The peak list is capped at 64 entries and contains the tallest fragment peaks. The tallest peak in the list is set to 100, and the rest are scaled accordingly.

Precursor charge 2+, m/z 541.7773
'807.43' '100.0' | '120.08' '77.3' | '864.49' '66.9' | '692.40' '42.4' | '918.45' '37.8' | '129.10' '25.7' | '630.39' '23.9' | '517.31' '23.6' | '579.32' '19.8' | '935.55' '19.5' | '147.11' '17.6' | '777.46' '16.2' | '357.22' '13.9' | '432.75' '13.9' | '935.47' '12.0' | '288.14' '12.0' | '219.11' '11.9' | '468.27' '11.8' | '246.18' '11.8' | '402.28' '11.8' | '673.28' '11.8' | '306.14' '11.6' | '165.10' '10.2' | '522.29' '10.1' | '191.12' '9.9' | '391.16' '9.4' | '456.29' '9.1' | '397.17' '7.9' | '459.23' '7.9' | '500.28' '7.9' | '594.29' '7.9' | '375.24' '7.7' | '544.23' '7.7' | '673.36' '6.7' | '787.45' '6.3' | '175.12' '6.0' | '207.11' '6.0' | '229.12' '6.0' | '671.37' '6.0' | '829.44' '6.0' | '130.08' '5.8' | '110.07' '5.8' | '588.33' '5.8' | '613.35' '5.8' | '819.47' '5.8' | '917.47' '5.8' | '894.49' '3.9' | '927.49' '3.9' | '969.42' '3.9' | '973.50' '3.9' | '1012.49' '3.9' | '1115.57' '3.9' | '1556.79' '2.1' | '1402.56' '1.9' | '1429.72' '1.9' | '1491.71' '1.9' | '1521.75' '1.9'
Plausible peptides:
- FQDLGFEVK: 99%
Precursor error: -4.0 ppm | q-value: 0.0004 | Measured neutral mass: 1081.540 Da
Assigned peaks: F immonium = 120.08 | y1-H2O = 129.10 | y1-NH3 = 130.08 | y1 = 147.11 | y2 = 246.18 | y3-H2O = 357.22 | b3 = 391.16 | y8-H2O^2+ = 459.23 | y4 = 522.29 | b5-NH3 = 544.23 | y5 = 579.32 | y6 = 692.40 | y7 = 807.43 | y8-H2O = 917.47 | b8-H2O = 918.45 | y8 = 935.47

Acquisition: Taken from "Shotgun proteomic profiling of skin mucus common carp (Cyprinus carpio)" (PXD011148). Derived from Cyprinus carpio. Mucus solubilized in urea/thiourea/CHAPS lysis buffer, sonicated; 1D SDS-PAGE, silver staining, in-gel trypsin digestion; nano-LC on a 25 cm PepMap C18 column, TripleTOF 5600+ with IDA library runs and SWATH quantification. The enzyme used for digestion was trypsin. Source instrument: TripleTOF 5600.